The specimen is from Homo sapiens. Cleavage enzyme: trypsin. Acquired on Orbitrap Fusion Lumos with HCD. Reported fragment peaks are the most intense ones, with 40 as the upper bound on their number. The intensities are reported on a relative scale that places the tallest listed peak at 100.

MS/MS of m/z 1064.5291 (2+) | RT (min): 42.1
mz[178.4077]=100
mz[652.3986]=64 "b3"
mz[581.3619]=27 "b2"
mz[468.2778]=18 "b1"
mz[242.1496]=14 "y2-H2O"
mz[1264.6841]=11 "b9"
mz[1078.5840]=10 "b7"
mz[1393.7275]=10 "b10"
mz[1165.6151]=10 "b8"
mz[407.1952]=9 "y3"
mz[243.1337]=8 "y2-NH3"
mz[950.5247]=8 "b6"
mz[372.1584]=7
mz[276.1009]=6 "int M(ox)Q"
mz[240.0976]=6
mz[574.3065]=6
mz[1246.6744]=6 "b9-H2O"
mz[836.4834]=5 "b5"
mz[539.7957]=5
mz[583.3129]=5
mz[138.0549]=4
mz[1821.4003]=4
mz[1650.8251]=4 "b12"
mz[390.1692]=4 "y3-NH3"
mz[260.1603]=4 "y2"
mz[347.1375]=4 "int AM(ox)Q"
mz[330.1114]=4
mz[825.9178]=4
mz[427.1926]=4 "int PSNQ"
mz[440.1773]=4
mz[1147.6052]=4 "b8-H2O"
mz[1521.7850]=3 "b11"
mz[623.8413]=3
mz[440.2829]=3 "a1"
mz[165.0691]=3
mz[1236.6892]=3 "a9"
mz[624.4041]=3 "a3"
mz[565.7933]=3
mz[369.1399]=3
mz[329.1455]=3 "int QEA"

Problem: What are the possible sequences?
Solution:
* (tmtpro)-YLAPSNQSVEQEAM(ox)QL, 0.99

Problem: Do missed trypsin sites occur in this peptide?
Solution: No missed cleavages.

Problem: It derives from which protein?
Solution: GPN-loop GTPase 2 (GPN2, Q9H9Y4), residues 295 to 310.

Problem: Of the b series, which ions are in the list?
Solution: b1, b2, b3, b5, b6, b7, b8, b9, b10, b11 and b12.